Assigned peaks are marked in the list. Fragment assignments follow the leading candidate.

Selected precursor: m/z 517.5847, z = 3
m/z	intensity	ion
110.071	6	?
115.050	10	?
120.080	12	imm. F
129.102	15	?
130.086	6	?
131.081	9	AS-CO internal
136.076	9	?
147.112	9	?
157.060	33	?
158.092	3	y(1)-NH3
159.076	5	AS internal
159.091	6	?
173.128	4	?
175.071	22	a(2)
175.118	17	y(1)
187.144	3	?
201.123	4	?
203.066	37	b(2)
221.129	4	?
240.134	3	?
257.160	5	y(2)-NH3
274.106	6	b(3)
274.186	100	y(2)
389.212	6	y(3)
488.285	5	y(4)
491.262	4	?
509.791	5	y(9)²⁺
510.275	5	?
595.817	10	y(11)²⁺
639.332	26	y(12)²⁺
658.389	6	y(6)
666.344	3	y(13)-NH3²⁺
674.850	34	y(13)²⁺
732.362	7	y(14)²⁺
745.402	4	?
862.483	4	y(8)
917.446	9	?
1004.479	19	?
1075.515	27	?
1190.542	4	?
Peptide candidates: {"SDASGDRGFGLVDVR": "90%"}
Molecular formula: C64H103N21O24
Monoisotopic mass: 1549.7485 Da
Precursor error: -10.4 ppm
Bond coverage: 11 of 14
Order not shown by the fragments: G5-D6, G8-F9, G10-L11

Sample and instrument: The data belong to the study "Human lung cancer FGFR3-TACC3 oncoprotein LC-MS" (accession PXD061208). Biological source: Homo sapiens. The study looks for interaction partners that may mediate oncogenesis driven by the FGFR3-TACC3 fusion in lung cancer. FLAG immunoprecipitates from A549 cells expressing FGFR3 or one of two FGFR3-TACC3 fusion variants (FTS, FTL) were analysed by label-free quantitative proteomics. Experimental condition: strain: A549; material: cell lysate immunoprecipitate; genotype: FGFR3 overexpression; extract: anti-FLAG immunoprecipitation. Proteins were proteolysed with trypsin. Run on Orbitrap Exploris 480, fragmented with HCD.